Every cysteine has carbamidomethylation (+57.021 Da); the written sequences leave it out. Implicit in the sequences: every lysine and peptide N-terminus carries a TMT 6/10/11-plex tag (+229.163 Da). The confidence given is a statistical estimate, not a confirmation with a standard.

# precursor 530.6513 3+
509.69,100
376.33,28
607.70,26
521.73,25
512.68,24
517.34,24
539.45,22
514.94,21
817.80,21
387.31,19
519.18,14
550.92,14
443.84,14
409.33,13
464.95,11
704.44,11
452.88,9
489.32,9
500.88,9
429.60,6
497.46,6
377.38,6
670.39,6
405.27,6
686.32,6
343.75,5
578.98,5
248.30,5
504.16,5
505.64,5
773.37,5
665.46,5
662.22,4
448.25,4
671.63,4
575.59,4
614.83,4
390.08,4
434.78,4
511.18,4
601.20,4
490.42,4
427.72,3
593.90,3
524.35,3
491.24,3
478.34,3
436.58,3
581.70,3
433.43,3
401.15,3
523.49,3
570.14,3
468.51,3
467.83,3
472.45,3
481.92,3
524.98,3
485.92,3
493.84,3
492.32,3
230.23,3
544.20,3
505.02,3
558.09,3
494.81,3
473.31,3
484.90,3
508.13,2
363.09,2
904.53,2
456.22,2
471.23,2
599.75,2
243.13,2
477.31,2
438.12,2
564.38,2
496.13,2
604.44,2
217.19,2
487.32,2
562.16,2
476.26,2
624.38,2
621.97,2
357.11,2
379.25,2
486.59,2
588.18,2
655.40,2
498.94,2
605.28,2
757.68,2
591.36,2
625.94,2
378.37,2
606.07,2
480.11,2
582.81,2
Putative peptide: TIFIISM[+15.9949]YK
Est. probability: 99%
Alternatives: none
Molecular formula: C70[13C]8H126N12[15N]2O18S; Calculated mass: 1588.9304 Da; Precursor error: +1.0 ppm; Matched intensity: 30%; Backbone bonds with an ion: 6 of 8; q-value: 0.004; Protein match: Interleukin-18 (IL18, Q14116); Protein positions: 81-89; Species: Homo sapiens; Stretches of unproven order: T1-F3
Peak identities:
376.33,y1
377.38,y1 isotope
387.31,y4++
409.33,b5++
443.84,y5++ or b6-H2O++
452.88,b6++
517.34,b7-H2O++
539.45,y2
591.36,b3
607.70,b8++
704.44,b4
773.37,y4
817.80,b5
904.53,b6

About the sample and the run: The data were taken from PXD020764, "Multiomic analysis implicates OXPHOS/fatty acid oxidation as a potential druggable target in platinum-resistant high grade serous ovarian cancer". organism=Homo sapiens. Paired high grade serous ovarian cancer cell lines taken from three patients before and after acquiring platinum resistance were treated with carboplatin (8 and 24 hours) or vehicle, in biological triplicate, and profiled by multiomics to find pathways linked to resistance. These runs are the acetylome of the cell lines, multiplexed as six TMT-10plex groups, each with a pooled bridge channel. Protease used: trypsin. Fragment spectra were generated by CID and measured on Orbitrap Fusion. Fragment m/z values are accurate only to about 0.5.